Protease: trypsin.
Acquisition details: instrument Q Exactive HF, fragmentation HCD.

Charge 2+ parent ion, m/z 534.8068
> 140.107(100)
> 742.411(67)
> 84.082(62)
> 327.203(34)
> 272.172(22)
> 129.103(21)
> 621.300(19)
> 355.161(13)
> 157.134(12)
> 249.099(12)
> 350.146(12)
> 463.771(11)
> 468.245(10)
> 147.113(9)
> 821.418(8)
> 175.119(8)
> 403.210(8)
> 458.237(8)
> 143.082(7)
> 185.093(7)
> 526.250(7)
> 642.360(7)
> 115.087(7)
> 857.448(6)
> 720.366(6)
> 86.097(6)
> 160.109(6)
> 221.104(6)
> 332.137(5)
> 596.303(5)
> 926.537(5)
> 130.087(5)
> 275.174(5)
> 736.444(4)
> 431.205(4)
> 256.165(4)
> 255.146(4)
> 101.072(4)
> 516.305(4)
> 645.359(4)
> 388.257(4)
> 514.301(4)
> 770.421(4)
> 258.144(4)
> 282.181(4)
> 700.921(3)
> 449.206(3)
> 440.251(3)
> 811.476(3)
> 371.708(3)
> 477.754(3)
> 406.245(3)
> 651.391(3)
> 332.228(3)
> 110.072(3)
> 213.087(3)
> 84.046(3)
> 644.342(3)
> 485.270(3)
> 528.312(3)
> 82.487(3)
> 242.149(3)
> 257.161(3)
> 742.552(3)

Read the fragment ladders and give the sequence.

Converting the precursor at m/z 534.8068 (2+) to neutral mass gives 1067.599 Da.

y series, read from the C-terminus, beginning at water plus a proton (19.018):
y1 147.113: +128.095 = K
y2 275.174: +128.061 = Q
y3 388.257: +113.083 = L/I
y5 645.359: +257.102 = possibly A + W, or E + Q
y6 742.411: +97.052 = P
y(n) 926.537: +184.126 = possibly A + L/I
Between the last y ion and the whole peptide (MH+): 142.07 = a mass that would fit A + A

b series (read from the N-terminus; start 1.007, a proton):
b2 143.082: +142.075 = a mass that would fit A + A
b(n) 327.203: +184.121 = possibly A + L/I

What the steps support is [gap 142.075][gap 184.121]P[gap 257.102]LQK; they leave the rest open. Read L as L or I.

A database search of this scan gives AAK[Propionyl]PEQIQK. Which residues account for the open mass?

- AA: calculated 142.074, observed 142.075
- K[Propionyl]: calculated 184.121, observed 184.121
- EQ: calculated 257.101, observed 257.102
Whole peptide: calculated 1067.598 Da, measured 1067.599.

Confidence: 90%
Fragment matches: {"742.41": "y6", "84.08": "immonium K-17", "327.20": "b3", "129.10": "y1-18", "355.16": "internal-PEQ", "463.77": "y7(2+)", "468.25": "internal-PEQI", "147.11": "y1", "143.08": "b2", "115.09": "a2", "86.10": "immonium L/I", "596.30": "internal-PEQIQ", "926.54": "y7", "130.09": "y1-17", "275.17": "y2", "101.07": "immonium Q", "645.36": "y5", "388.26": "y3", "258.14": "y2-17", "371.71": "y6(2+)", "406.25": "b4-18", "84.05": "immonium E-18", "257.16": "y2-18"}